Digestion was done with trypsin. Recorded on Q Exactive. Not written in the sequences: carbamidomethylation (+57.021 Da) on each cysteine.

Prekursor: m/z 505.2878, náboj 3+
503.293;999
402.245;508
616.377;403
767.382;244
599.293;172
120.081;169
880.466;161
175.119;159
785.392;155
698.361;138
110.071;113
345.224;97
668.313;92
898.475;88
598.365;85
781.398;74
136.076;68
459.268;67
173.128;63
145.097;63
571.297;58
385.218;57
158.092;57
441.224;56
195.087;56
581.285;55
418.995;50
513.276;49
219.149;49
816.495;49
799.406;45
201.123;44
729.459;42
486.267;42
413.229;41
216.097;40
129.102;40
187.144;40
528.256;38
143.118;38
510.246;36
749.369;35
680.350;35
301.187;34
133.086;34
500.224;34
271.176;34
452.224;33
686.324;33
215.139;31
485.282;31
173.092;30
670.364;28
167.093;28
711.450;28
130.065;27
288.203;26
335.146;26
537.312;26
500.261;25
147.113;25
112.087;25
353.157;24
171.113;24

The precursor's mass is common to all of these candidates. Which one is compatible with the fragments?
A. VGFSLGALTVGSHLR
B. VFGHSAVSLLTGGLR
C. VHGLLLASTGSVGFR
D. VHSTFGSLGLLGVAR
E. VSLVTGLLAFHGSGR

Pick B, VFGHSAVSLLTGGLR. Matched fragment ions of the b and y series: 4 for A, 14 for B, 3 for C, 5 for D and 2 for E.

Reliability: 99%
Fragment assignments: 503.293: y5; 402.245: y4; 616.377: y6; 767.382: b8-H2O; 599.293: b6; 120.081: immonium F; 880.466: b9-H2O; 175.119: y1; 785.392: b8; 698.361: b7; 110.071: immonium H; 345.224: y3; 898.475: b9; 598.365: y6-H2O; 173.128: SL-CO internal; 571.297: a6; 385.218: y4-NH3; 158.092: y1-NH3; 441.224: b4; 195.087: GH internal; 581.285: b6-H2O; 219.149: a2; 816.495: y8; 201.123: SL internal; 729.459: y7; 486.267: y5-NH3; 413.229: a4; 216.097: TGG internal; 187.144: LT-CO internal; 528.256: b5; 143.118: AV-CO internal; 510.246: b5-H2O; 680.350: b7-H2O; 271.176: y2-NH3; 215.139: LT internal; 485.282: y5-H2O; 670.364: a7; 167.093: GH-CO internal; 711.450: y7-H2O; 288.203: y2; 500.261: a5; 112.087: immonium R-NH3; 353.157: GHSA internal; 171.113: AV internal